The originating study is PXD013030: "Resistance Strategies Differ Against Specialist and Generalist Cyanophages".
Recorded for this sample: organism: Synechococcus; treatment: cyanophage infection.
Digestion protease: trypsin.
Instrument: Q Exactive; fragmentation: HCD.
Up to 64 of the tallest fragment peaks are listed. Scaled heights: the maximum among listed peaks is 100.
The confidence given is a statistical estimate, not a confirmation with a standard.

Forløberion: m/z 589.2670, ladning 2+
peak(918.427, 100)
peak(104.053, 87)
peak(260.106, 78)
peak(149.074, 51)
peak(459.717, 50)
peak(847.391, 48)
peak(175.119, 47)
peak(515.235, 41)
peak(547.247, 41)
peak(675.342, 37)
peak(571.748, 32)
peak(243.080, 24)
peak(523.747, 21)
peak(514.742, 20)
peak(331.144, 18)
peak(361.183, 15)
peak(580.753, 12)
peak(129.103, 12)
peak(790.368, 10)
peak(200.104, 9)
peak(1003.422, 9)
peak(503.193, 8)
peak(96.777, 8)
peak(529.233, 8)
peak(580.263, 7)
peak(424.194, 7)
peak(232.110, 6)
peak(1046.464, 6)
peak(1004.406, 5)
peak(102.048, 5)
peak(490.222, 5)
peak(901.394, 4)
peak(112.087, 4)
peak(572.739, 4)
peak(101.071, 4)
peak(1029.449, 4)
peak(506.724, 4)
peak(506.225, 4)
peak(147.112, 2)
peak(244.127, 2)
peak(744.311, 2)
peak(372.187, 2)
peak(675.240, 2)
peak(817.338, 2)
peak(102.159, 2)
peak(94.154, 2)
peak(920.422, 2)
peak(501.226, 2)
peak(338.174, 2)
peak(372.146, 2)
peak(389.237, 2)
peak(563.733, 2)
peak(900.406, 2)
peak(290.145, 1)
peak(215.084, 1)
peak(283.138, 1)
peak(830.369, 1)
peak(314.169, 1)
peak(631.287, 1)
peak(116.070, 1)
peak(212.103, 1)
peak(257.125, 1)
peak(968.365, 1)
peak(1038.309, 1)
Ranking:
  MQAGDKGEADR (secure)
Mods: none; Matched intensity: 82%; Bond coverage: 10 of 10; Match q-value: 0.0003; Neutral mass: 1176.519 Da; Order not shown by the fragments: none
Annotated peaks:
y1	175.119
y2	290.145
y3	361.183
y4	490.222
y5	547.247
y6	675.342
y6(2+)	338.174
y7	790.368
y8	847.391
y8(2+)	424.194
y9	918.427
y9(2+)	459.717
y10(2+)	523.747
b2	260.106
b3	331.144
b5	503.193
b6	631.287
b10	1003.422
y5-18	529.233
y8-17	830.369
y9-17	901.394
y10-18(2+)	514.742
y10-17(2+)	515.235
b2-17	243.080
a2	232.110
precursor-18(2+)	580.263
precursor-17(2+)	580.753
internal-QA	200.104
internal-DK	244.127
internal-QAG	257.125
internal-AGDK	372.187
imm. Q	101.071
imm. M	104.053
imm. R-17	112.087